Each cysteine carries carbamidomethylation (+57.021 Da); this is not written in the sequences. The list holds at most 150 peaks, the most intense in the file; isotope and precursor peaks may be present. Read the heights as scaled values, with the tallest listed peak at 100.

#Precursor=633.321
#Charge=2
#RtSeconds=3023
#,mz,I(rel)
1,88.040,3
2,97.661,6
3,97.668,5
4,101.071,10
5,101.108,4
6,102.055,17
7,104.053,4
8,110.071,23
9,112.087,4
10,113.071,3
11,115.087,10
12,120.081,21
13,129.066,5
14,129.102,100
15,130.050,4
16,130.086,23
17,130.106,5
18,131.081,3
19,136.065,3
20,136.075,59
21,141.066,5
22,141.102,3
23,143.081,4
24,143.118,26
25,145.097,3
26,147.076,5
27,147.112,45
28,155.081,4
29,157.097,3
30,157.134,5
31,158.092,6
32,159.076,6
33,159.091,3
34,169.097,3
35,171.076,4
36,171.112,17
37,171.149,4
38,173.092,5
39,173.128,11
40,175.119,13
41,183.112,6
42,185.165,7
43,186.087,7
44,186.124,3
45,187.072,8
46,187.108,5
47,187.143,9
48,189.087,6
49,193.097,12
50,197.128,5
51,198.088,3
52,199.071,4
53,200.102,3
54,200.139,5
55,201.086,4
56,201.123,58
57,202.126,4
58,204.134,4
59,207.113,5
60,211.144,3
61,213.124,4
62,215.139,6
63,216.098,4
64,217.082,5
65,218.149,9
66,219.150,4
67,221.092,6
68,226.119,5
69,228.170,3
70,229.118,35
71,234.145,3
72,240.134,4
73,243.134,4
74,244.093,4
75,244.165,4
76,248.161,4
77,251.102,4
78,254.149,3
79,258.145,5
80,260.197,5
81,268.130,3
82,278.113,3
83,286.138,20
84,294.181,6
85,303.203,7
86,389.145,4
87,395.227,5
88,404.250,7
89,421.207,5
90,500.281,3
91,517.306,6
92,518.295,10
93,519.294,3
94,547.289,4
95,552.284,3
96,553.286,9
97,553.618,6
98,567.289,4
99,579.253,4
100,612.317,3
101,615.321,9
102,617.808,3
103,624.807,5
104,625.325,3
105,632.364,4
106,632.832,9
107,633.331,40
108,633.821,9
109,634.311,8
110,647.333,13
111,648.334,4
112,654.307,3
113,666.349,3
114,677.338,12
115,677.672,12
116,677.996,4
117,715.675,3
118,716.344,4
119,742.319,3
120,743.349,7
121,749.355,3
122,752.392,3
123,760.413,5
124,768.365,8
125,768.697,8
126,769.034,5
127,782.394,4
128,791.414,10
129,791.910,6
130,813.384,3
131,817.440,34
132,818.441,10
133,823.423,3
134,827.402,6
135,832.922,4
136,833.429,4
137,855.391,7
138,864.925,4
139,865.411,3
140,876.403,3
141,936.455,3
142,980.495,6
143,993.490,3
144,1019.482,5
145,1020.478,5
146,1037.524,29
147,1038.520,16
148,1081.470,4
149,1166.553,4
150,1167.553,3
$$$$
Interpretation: VEGYGLENTGVK (0.99)
Modified residues: none
Intensity explained: 43%
Bonds covered: 10 of 11
Precursor neutral mass: 1264.627 Da
Stretches of unproven order: G10-V11
Ion assignments:
101.108 → imm. K
102.055 → imm. E
129.102 → y1-H2O
130.086 → y1-NH3
130.106 → y1-H2O iso1
136.075 → imm. Y
147.112 → y1
201.123 → a2
202.126 → a2 iso1
228.170 → y2-H2O
229.118 → b2
258.145 → a3
268.130 → b3-H2O
278.113 → int GYG
286.138 → b3
303.203 → y3
404.250 → y4
500.281 → y5-H2O
518.295 → y5
519.294 → y5 iso1
624.807 → parent-NH3²⁺
647.333 → y6
648.334 → y6 iso1
760.413 → y7
817.440 → y8
818.441 → y8 iso1
980.495 → y9
1037.524 → y10
1038.520 → y10 iso1
1166.553 → y11
1167.553 → y11 iso1

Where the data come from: Conditions of this sample: organism: Homo sapiens; material: dental calculus (archaeological). The digesting enzyme was trypsin. Peptides were fragmented with HCD and the spectra were recorded on Q Exactive Plus.